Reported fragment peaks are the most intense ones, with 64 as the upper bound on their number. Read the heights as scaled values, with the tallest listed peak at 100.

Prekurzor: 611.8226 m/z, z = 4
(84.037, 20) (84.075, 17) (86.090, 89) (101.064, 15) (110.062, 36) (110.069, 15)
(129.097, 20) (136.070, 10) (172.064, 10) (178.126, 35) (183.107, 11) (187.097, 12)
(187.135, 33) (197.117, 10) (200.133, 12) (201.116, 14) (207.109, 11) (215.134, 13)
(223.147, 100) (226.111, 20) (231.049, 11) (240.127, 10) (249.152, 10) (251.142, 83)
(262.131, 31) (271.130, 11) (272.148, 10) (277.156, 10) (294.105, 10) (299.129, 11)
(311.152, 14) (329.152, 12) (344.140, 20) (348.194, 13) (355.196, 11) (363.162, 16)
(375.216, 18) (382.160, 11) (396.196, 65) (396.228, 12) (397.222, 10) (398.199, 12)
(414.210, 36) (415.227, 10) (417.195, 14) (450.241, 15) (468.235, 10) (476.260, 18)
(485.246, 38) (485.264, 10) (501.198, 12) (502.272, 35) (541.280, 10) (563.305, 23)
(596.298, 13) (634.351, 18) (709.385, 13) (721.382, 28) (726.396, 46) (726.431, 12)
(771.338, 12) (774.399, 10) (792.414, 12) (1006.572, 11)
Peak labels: 110.069 imm. H | 348.194 int IYA | 396.196 b3-H2O | 414.210 b3 | 485.246 b4 | 563.305 y5 | 634.351 y6 | 721.382 y7 | 726.396 b6 | 774.399 y8-H2O | 792.414 y8
Best hit: HIYAQIIDDVNGVTLASASTLDK (0.90)
Modifications: none; Molecular formula: C107H174N28O37; Precursor mass error: +0.7 ppm; Cleavages seen: 7 of 22; Protein's organism: Bacillus subtilis; Neutral mass: 2443.261 Da; Stretches of unproven order: H1-Y3, Q5-I6, I7-L15, S19-K23

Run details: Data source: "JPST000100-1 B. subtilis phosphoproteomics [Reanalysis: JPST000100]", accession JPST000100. The biological material was derived from Bacillus subtilis. The sample: extract: phosphopeptide enrichment. The digest was prepared with trypsin. Tandem mass spectra were obtained on TripleTOF 5600.